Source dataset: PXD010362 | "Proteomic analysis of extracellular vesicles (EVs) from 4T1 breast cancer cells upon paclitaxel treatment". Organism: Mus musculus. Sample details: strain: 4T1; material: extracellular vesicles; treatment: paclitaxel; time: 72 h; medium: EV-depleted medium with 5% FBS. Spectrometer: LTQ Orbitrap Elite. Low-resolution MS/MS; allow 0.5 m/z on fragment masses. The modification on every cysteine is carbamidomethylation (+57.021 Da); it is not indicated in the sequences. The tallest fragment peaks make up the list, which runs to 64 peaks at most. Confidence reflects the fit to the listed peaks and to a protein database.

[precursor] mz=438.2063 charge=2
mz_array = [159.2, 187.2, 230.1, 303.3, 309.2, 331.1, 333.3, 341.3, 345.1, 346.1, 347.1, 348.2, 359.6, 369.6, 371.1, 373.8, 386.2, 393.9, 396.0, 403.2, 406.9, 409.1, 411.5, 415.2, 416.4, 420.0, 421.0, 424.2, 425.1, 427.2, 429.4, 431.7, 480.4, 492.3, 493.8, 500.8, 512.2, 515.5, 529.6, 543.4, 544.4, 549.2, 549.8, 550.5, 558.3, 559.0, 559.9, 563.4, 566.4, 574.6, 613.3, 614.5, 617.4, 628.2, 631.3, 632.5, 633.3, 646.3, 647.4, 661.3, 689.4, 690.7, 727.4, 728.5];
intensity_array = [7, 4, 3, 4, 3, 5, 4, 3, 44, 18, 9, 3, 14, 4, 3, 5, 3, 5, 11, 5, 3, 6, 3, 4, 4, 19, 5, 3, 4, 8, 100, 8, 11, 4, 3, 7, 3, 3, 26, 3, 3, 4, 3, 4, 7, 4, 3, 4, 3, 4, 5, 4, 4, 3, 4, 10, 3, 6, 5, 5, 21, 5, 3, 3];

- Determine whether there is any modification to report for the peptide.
  No, none to report.

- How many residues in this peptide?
  8 residues long.

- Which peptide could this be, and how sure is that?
  1. SVCPEGAR [0.90]

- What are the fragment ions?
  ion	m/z
y3 +GAR	303.3
y6 +CPE	689.4
y6^2	345.1
b2 +SV	187.2
a2	159.2
p-H2O^2	429.4

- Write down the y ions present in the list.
  y3 and y6.